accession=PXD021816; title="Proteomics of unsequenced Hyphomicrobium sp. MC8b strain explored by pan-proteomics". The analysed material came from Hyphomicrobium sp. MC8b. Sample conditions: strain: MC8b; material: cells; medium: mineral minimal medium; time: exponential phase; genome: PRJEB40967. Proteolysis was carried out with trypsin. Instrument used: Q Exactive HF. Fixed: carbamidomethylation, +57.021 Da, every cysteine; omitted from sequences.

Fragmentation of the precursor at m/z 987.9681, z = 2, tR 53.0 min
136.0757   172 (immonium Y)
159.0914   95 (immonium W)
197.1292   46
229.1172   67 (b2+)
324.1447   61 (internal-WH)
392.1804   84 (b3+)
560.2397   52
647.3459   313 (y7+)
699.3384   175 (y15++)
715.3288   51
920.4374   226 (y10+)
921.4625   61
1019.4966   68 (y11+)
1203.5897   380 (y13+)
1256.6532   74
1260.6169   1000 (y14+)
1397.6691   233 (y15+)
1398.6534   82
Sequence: EVYWHGPSVGTDLGASGSR
ID confidence: probable
Elemental formula: C86H127N25O29; Intensity explained: 89%; Bonds covered: 8 of 18; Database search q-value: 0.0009; Source protein: DUF1134 domain-containing protein (HYPDE_34003, N0B638); Protein positions: 296-314; Measured neutral mass: 1973.922 Da